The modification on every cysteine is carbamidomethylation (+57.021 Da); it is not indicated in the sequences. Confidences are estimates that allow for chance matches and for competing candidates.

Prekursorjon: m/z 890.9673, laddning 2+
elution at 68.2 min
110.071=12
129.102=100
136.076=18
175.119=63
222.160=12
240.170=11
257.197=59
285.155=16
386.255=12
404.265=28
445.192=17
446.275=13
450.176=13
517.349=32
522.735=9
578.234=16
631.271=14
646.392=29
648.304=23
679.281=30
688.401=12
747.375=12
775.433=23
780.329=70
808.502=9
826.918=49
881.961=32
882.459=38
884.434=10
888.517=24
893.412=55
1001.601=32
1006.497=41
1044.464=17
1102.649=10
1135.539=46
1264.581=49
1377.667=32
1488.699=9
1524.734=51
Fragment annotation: {"y(1)": 175.12, "y(3)": 450.18, "y(4)": 578.23, "y(5)": 679.28, "y(6)": 780.33, "y(7)": 893.41, "y(8)": 1006.50, "y(9)": 1135.54, "y(10)": 1264.58, "y(11)": 1377.67, "y(12)": 1524.73, "y(13)(2+)": 826.92, "b(2)": 257.20, "b(3)": 404.27, "b(4)": 517.35, "b(5)": 646.39, "b(6)": 775.43, "b(7)": 888.52, "b(8)": 1001.60, "b(9)": 1102.65, "b(2)-NH3": 240.17, "b(3)-H2O": 386.26, "precursor-H2O(2+)": 881.96, "precursor-NH3(2+)": 882.46}
Matches:
#1 KKFLEELLTTQCDR, probability 99%
Formula: C77H129N21O25S
Monoisotopic mass: 1779.9189 Da
Mass error: +0.6 ppm
Bond coverage: 12 of 13
Protein's organism: Homo sapiens

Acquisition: The origin of the sample is Homo sapiens. Peptides were produced with trypsin as the protease. The method of fragmentation was HCD.